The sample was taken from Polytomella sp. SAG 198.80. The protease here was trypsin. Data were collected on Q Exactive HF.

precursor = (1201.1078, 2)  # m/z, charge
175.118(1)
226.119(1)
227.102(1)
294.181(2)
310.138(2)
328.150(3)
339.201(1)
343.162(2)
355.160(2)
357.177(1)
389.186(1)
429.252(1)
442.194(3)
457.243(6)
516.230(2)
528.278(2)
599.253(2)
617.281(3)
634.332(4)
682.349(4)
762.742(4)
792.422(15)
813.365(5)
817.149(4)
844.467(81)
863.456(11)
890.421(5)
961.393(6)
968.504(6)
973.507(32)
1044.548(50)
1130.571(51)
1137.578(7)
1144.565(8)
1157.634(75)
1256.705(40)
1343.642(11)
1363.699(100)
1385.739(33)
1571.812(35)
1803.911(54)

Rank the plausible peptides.
LATDLDNSWEVLAEPIQTVMR
ID confidence: 99%

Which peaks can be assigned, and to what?
175.118 [y1]; 634.332 [y5]; 844.467 [y7]; 973.507 [y8]; 1044.548 [y9]; 1157.634 [y10]; 1256.705 [y11]; 1385.739 [y12]; 1571.812 [y13]; 1144.565 [y20++]; 813.365 [b8-NH3]; 227.102 [EP internal]; 339.201 [PIQ internal]; 343.162 [LDN internal]; 528.278 [WEVL internal]

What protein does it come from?
Adenylosuccinate lyase (PPAR00522_LOCUS1278, A0A7S0Y9W8, Polytomella parva), residues 431 to 451; number of other genes with the same peptide: 1.

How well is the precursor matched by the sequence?
We calculate m/z 1201.1070, so the error is +0.6 ppm.

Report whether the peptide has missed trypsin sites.
Zero missed sites.